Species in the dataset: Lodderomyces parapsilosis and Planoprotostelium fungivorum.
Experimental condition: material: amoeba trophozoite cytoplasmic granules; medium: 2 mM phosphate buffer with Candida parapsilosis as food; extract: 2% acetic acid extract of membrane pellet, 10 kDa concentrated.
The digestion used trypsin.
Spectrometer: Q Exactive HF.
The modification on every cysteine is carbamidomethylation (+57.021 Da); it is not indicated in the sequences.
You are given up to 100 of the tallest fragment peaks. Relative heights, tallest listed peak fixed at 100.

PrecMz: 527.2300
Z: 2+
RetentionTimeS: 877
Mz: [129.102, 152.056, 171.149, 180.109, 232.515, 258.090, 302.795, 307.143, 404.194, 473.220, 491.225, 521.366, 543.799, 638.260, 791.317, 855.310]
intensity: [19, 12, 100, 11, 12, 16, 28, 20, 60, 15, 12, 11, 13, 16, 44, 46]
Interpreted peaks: 171.149 a2+, 404.194 y3+, 855.310 y7+, 791.317 y7-CH4SO+, 307.143 y2+, 129.102 y1-H2O+, 258.090 internal PC, 638.260 y5+, 491.225 y4+
Interpretation: VVGCM[Oxidation]SPCK
Confidence in the match: 99%
Competing matches: none
Formula: C41H72N12O14S3 | Theoretical neutral mass: 1052.4453 Da | Precursor error: +0.1 ppm | Intensity explained: 77% | Bonds covered: 5 of 8 | Neutral mass: 1052.445 Da | Residues whose order the peaks leave open: G3-C4, C8-K9